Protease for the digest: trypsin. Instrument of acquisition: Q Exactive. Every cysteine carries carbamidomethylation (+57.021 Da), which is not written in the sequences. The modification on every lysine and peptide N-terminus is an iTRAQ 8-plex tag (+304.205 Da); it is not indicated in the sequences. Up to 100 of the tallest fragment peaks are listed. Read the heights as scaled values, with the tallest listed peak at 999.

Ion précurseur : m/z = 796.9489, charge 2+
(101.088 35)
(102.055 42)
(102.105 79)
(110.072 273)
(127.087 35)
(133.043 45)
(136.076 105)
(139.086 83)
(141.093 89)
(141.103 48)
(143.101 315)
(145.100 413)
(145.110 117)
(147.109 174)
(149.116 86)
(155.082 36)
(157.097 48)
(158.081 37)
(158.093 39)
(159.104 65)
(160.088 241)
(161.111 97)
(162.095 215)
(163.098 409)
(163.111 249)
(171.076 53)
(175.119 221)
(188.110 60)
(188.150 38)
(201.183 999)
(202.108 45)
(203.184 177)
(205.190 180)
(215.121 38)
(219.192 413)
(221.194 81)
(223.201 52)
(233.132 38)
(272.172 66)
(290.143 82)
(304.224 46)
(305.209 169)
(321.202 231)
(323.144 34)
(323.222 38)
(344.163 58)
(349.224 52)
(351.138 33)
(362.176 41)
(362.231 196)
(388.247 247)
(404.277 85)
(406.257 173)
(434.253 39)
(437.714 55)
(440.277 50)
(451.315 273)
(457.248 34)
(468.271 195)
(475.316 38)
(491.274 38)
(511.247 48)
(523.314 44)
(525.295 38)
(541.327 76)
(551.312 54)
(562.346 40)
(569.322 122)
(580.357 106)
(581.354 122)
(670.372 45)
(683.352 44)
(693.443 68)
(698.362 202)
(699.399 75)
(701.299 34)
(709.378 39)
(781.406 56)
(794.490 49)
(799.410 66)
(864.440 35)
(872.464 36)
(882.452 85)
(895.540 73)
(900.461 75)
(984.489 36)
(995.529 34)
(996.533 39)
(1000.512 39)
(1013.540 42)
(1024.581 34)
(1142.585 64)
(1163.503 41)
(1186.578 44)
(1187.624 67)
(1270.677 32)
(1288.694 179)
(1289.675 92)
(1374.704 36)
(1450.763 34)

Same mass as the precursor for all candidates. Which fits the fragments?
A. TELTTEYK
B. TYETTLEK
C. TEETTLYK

B, peptide TYETTLEK. b and y ions with a match: 4 for A, 14 for B and 4 for C.

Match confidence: 99%
Fragment annotation: 451.315 (y1) | 698.362 (b3) | 406.257 (b1) | 305.209 (intact tag) | 569.322 (b2) | 580.357 (y2) | 136.076 (imm. Y) | 882.452 (b5-H2O) | 541.327 (a2) | 900.461 (b5) | 895.540 (y5) | 693.443 (y3) | 1187.624 (y7) | 799.410 (b4) | 1142.585 (b7) | 781.406 (b4-H2O) | 551.312 (b2-H2O) | 794.490 (y4) | 670.372 (a3) | 1013.540 (b6) | 102.055 (imm. E) | 562.346 (y2-H2O) | 996.533 (b6-H2O isotope) | 872.464 (a5) | 995.529 (b6-H2O) | 1024.581 (y6)